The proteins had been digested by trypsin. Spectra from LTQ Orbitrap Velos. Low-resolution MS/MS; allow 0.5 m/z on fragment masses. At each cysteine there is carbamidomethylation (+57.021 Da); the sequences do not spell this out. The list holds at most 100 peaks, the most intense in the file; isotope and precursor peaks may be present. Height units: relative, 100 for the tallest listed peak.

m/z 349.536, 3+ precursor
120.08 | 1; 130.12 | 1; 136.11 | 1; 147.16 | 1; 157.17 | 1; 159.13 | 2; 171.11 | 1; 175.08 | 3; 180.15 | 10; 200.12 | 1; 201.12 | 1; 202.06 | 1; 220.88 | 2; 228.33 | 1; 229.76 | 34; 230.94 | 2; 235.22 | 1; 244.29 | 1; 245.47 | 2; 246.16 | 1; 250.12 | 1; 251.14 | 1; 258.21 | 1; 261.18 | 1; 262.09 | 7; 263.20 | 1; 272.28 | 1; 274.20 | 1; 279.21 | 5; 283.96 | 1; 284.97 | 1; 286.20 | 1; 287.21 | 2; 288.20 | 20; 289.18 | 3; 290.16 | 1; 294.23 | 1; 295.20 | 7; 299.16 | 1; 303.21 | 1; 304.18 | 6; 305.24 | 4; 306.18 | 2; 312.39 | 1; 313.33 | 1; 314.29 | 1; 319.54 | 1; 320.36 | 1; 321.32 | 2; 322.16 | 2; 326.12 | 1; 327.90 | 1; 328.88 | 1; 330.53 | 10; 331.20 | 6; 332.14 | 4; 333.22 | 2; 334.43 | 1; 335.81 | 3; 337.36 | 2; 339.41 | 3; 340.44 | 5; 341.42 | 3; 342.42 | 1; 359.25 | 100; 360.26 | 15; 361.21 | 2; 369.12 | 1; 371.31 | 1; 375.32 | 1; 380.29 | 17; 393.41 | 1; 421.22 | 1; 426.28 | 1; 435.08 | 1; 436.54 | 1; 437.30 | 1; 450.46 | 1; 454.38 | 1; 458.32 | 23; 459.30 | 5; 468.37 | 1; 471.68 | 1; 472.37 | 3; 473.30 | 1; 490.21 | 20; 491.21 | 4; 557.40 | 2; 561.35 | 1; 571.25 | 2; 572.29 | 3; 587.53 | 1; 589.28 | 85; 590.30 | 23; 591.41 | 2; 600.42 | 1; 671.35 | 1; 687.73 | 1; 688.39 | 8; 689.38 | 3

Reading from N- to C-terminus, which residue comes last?
The residue is arginine (R).

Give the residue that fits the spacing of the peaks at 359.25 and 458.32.
The separation is 99.07, consistent with valine (V) at residue mass 99.07.

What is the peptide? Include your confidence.
1. FNVEVVAIR - high, 99%

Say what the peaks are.
175.08: y1
180.15: y3(2+)
229.76: y4(2+)
262.09: b2
279.21: y5(2+)
288.20: y2
295.20: b5(2+)
359.25: y3
360.26: y3+i
380.29: b7(2+)
458.32: y4
459.30: y4+i
490.21: b4
491.21: b4+i
572.29: b5-NH3
589.28: b5
590.30: b5+i
688.39: b6
689.38: b6+i

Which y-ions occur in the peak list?
y1, y2, y3, y4 and y5.

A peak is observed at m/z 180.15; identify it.
The peak at m/z 180.15 is assigned to y3(2+), which represents the last 3 residues (AIR), charge 2+.

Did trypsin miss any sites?
None present.

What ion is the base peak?
m/z 359.25 is identified as y3, representing the last 3 residues (AIR), charge 1+.